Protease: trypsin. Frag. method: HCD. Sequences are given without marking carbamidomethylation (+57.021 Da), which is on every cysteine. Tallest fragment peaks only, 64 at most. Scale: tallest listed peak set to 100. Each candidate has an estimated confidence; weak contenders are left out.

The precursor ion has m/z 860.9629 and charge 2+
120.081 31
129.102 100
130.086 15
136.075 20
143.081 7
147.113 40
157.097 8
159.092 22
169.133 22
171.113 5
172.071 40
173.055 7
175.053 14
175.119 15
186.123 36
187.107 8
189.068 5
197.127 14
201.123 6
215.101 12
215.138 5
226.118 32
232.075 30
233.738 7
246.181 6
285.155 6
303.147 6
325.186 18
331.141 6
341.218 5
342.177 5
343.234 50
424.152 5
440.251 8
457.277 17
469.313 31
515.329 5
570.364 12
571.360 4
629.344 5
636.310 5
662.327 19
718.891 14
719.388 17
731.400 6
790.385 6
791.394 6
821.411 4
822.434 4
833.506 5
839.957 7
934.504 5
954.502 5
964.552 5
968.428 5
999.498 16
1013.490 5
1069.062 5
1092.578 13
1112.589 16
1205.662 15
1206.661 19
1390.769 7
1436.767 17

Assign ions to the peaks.
y1-H2O 129.102; y1-NH3 130.086; Imm-Y 136.075; y1 147.113; b1 175.053; b2 232.075; y2 246.181; a3 303.147; internal LNP 325.186; b3 331.141; y3 343.234; internal EMY 424.152; y4-NH3 440.251; y4 457.277; y5 570.364; b6 629.344; y9 1092.578; y10 1205.662; y10 isotope 1206.661; y12 1390.769

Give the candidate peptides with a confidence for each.
(carb)-MGVGKLEMYVLNPVK (very strong, 99%)

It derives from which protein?
Microtubule-associated protein 1B (MAP1B, P46821), residues 415 to 429.

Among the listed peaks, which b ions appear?
b1, b2, b3 and b6.